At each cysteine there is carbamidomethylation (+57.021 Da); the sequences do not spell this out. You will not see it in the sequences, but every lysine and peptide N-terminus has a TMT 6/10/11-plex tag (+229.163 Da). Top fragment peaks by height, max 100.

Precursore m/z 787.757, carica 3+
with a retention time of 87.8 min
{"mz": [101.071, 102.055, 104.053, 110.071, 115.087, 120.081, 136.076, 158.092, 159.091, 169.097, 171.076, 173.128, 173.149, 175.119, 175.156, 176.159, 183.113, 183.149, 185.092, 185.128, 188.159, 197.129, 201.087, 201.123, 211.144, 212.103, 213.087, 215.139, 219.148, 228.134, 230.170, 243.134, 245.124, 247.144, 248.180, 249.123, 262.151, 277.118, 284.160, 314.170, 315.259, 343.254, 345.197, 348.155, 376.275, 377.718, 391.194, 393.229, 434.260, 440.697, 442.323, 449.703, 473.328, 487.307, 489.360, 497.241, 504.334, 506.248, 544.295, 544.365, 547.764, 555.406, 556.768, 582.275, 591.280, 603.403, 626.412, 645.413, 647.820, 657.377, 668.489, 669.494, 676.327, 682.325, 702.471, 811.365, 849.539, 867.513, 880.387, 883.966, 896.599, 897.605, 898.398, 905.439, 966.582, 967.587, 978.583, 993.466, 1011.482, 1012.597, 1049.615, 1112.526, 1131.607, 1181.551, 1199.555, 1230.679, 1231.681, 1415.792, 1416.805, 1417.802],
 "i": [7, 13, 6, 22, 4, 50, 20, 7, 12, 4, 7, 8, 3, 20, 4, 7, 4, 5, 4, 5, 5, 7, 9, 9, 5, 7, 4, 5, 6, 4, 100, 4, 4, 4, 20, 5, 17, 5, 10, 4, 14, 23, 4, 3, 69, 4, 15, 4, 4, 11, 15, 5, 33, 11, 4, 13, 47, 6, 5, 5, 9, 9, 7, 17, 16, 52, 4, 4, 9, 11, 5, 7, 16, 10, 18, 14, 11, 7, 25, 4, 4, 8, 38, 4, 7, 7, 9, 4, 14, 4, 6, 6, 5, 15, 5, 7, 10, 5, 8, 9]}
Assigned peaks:
230.17: cleaved tag
376.28: y_1
603.40: y_3
120.08: immonium F
504.33: y_2
898.40: b_6
880.39: b_6-18
136.08: immonium Y
702.47: y_4
1181.55: b_9-18
811.37: b_5
1011.48: b_7
102.06: immonium E
849.54: y_5
487.31: y_2-17
682.33: b_4
978.58: y_6
101.07: immonium Q
1049.62: y_7
1112.53: b_8
1199.56: b_9
314.17: int. LAE
993.47: b_7-18
393.23: b_1
348.16: int. AEF
Top hit: YSSDESITSLAEFVVQK [very high]
Modified residues: only the fixed ones; Molecular formula: C100[13C]8H171N21[15N]2O35; Monoisotopic mass: 2360.2517 Da; Backbone bonds with an ion: 14 of 16; Species: Oreochromis niloticus; Measured neutral mass: 2360.249 Da; Residues the ladder does not order: S2-D4

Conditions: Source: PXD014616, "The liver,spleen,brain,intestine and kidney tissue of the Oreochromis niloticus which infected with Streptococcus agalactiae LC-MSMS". The sample material stems from Oreochromis niloticus niloticus. The proteins underwent trypsin digestion. Run on Q Exactive, fragmented with HCD.